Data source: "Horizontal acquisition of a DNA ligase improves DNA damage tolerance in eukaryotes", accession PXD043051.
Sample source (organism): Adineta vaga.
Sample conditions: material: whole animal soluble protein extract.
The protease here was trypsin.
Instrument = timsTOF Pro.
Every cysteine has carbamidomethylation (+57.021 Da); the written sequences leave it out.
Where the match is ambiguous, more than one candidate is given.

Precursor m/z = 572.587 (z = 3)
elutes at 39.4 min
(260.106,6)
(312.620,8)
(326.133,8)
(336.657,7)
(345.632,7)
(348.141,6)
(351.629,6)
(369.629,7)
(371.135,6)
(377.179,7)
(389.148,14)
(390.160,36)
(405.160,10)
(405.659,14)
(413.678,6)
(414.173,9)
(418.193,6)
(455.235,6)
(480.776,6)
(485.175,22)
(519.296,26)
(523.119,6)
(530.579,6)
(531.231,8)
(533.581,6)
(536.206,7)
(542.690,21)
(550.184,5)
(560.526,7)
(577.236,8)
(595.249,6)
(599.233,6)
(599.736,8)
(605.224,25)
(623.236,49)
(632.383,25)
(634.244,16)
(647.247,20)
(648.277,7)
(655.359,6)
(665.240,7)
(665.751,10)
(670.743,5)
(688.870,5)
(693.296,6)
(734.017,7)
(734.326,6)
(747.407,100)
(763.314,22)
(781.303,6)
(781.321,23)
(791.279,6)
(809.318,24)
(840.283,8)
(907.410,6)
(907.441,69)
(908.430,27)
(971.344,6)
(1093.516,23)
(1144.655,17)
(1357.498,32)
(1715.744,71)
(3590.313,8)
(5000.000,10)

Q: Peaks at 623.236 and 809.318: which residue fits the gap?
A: That is a gap of 186.082, so it matches tryptophan (W) (residue mass 186.079).

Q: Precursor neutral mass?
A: It is 1714.739 Da, since (m/z − 1.00728) × 3 gives that value.

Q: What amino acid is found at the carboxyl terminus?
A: Residue: lysine (K).

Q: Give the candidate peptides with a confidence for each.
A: THHCSWCDLCVLK - 0.99

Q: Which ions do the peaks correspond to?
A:
- 260.106: internal CV
- 389.148: internal CDL
- 405.160: b6++
- 485.175: b7++
- 519.296: y4
- 536.206: b4
- 542.690: b8++
- 599.233: b9++
- 599.736: b9++ isotope
- 605.224: b5-H2O
- 623.236: b5
- 632.383: y5
- 747.407: y6
- 781.321: a6
- 809.318: b6
- 907.441: y7
- 1093.516: y8
- 1357.498: b10
- 1715.744: parent

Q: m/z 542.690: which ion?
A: The ion at m/z 542.690 is b8++, corresponding to the first 8 residues (THHCSWCD), charge 2+.

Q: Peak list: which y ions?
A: y4, y5, y6, y7 and y8.

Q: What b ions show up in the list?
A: b4, b5, b6, b7, b8, b9 and b10.